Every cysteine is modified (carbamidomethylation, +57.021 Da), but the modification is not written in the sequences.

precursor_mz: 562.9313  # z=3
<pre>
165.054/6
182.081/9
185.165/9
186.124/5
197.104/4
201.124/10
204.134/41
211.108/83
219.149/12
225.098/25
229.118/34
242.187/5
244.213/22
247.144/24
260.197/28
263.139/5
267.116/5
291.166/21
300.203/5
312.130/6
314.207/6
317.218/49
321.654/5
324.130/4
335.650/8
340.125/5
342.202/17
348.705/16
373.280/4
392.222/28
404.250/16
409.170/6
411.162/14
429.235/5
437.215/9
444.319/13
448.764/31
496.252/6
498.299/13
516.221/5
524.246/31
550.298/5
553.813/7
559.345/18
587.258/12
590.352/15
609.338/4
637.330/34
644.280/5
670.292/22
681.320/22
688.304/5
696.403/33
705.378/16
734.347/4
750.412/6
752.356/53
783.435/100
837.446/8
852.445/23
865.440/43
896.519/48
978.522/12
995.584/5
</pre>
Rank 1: SHSFGATM(+15.99)FDSVLSGK
Estimated confidence: 0.99
Modifications: oxidation on M8; Chemical formula: C73H111N19O25S; Theoretical neutral mass: 1685.7719 Da; Error: +0.1 ppm; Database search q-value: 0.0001; From protein: Leucine-rich repeat containing protein (EHI_177990, C4M553); Position in protein: 246-261; Organism: Entamoeba histolytica; Residues the ladder does not order: S1-H2, F4-G5, S11-V12, G15-K16
Peak assignments:
186.124: y2-H2O
197.104: a2
204.134: y2
225.098: b2
291.166: y3
312.130: b3
335.650: b7-H2O^2
404.250: y4
409.170: b8-H2O^2
516.221: b5
587.258: b6
590.352: y6
670.292: b7-H2O
688.304: b7
705.378: y7
852.445: y8

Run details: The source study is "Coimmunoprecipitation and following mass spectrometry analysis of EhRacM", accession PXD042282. Source species: Entamoeba histolytica HM-1:IMSS. Sample details: strain: HM-1:IMSS; material: trophozoites; genotype: empty vector (pEhEx-HA mock); treatment: DSP crosslinking; medium: BIS medium; extract: anti-HA co-immunoprecipitation eluate. The proteins underwent trypsin digestion. The mass spectrometer was Orbitrap Fusion Lumos.